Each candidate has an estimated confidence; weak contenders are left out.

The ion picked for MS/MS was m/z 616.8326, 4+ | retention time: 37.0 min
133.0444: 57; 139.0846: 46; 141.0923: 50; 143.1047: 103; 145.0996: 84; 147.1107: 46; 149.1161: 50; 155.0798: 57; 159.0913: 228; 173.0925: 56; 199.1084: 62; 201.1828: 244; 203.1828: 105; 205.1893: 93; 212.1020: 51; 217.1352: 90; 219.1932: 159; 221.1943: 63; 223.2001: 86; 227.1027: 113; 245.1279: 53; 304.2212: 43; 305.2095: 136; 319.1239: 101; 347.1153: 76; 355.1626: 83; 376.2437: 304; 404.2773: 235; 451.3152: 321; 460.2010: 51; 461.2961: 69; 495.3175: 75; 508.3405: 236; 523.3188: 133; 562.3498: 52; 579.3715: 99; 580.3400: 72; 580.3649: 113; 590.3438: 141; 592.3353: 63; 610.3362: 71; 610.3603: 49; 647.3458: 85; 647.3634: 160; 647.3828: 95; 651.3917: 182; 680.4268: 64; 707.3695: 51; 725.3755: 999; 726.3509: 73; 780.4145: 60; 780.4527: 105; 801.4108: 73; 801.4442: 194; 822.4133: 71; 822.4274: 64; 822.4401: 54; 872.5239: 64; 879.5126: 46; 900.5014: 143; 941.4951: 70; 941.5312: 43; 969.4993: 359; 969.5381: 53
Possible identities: {"[+304.2054]-VGEGPGVC[+57.0215]WLAPEQTAGK[+304.2054]": "firm"}
PTMs: an iTRAQ 8-plex tag on the N-terminus, carbamidomethylation on C8 and an iTRAQ 8-plex tag on K18
Precursor mass error: -1.2 ppm
Explained intensity: 29%
Bonds covered: 10 of 17
Precursor neutral mass: 2463.301 Da
Assignments: 451.3152 (y1) | 508.3405 (y2) | 579.3715 (y3) | 680.4268 (y4) | 404.2773 (b1) | 461.2961 (b2) | 590.3438 (b3) | 647.3634 (b4) | 801.4442 (b6) | 900.5014 (b7) | 562.3498 (a3) | 212.1020 (int. GPG) | 460.2010 (int. C[+57.0215]WL) | 159.0913 (imm. W) | 305.2095 (intact tag)

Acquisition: Sampled organism(s): Felis catus. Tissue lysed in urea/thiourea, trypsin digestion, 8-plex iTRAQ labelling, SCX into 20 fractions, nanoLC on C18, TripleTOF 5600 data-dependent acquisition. Conditions of this sample: time: 7 days post-infection. Proteins were digested with trypsin. Acquisition instrument: TripleTOF 5600.